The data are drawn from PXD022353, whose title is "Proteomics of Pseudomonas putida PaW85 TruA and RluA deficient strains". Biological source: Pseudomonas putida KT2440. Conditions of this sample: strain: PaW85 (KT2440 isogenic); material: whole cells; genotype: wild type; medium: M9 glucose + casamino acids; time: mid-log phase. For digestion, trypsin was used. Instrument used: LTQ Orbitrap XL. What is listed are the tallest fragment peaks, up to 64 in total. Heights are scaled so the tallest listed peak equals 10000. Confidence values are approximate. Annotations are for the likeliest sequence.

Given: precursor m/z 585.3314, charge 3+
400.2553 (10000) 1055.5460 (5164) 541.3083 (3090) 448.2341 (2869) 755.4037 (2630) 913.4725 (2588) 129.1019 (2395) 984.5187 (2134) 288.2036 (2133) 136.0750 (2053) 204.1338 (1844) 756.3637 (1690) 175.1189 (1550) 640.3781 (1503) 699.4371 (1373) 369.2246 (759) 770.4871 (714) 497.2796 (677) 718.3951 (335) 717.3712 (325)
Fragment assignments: 204.1338 is y2 +GK; 400.2553 is y4 +PV; 699.4371 is y7 +ISV; 541.3083 is b5; 640.3781 is b6 +V; 755.4037 is b7 +D; 913.4725 is b9 +TG; 984.5187 is b10 +A; 1055.5460 is b11 +A; 129.1019 is y1-H2O; 448.2341 is b9-H2O 2+
Proposed peptides:
1. RGLDVVDTGAAISVPVGK, probability 90%
Modifications: none | Formula: C76H132N22O25 | Calculated mass: 1752.9734 Da | Mass error: -0.6 ppm | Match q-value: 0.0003 | Neutral mass: 1752.972 Da